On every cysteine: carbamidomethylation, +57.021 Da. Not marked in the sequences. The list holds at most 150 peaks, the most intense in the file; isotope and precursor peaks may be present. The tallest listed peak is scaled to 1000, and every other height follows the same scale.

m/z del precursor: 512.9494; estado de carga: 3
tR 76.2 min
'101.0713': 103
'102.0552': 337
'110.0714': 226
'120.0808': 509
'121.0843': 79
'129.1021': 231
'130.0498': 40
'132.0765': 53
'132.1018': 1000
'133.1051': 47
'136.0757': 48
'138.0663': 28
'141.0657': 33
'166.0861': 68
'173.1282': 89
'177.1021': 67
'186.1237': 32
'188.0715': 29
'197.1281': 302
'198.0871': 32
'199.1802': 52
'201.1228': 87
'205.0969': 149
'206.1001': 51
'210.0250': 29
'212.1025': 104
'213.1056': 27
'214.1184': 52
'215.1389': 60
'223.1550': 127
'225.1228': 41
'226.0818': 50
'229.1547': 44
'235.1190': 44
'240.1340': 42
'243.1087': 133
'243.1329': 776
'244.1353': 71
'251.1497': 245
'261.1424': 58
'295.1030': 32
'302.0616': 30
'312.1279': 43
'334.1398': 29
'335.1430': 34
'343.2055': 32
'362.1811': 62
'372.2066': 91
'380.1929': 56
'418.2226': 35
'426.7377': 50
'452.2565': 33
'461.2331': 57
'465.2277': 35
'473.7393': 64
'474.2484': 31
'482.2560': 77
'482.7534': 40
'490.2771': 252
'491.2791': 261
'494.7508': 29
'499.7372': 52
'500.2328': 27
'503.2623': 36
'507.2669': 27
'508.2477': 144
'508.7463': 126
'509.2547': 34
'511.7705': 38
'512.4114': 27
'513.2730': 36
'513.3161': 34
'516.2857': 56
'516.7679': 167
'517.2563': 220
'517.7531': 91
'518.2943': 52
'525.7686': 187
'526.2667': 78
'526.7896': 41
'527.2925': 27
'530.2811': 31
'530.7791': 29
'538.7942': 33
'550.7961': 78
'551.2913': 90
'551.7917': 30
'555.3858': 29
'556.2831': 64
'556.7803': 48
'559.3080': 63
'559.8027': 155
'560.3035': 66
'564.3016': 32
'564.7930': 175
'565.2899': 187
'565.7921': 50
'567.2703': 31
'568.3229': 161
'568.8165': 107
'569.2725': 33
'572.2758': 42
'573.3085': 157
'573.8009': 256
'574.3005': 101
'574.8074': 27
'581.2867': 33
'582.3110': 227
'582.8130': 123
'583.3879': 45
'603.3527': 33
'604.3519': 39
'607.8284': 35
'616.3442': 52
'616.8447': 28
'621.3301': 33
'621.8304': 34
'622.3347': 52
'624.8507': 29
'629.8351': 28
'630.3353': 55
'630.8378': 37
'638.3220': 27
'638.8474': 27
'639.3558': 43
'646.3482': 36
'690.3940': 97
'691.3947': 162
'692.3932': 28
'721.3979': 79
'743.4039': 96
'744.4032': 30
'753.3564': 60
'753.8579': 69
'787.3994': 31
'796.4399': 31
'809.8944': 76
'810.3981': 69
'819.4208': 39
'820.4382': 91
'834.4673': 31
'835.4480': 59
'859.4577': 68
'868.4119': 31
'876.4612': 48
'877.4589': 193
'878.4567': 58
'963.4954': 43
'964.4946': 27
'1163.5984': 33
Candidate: HLEKNVNQSLLEL
Assignment confidence: very high, 99%
Modifications: none | Monoisotopic mass: 1535.8308 Da | Precursor error: -2.9 ppm | Bond coverage: 10 of 12 | Source protein: Ferritin heavy chain (FTH1, P02794)
Annotated peaks: 101.0713 [imm Q] | 102.0552 [imm E] | 110.0714 [imm H] | 132.1018 [y1] | 133.1051 [y1 13C] | 173.1282 [int(SL-CO)] | 186.1237 [int(NV-CO)] | 201.1228 [int(SL)] | 214.1184 [int(NV)] | 223.1550 [a2] | 243.1087 [int(NQ)] | 243.1329 [y2-H2O] | 244.1353 [y2-H2O 13C] | 251.1497 [b2] | 261.1424 [y2] | 362.1811 [b3-H2O] | 380.1929 [b3] | 418.2226 [b7 2+] | 473.7393 [b8-NH3 2+] | 482.2560 [b8 2+] | 482.7534 [b8 2+ 13C] | 490.2771 [b4-H2O] | 507.2669 [precursor-NH3 3+] | 516.7679 [b9-H2O 2+] | 517.2563 [b9-NH3 2+] | 517.7531 [b9-NH3 2+ 13C] | 525.7686 [b9 2+] | 526.2667 [b9 2+ 13C] | 573.3085 [b10-H2O 2+] | 573.8009 [b10-NH3 2+] | 574.3005 [b10-NH3 2+ 13C] | 574.8074 [b10-NH3 2+ 13C2] | 582.3110 [b10 2+] | 582.8130 [b10 2+ 13C] | 622.3347 [b5] | 629.8351 [b11-H2O 2+] | 630.3353 [b11-NH3 2+] | 630.8378 [b11-NH3 2+ 13C] | 638.8474 [b11 2+] | 691.3947 [y12-H2O 2+] | 721.3979 [b6] | 835.4480 [b7] | 963.4954 [b8] | 964.4946 [b8 13C] | 1163.5984 [b10]

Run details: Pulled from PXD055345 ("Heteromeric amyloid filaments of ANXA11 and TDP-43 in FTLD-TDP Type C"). Species: Homo sapiens. Sample details: material: prefrontal cortex, sarkosyl-insoluble filament extract; clinical group: FTLD-TDP type C; extract: sarkosyl-insoluble, chymotrypsin digest; fraction: 4. Digestion enzyme: chymotrypsin. The fragmentation method was HCD, and the measurements were made on Q Exactive Plus.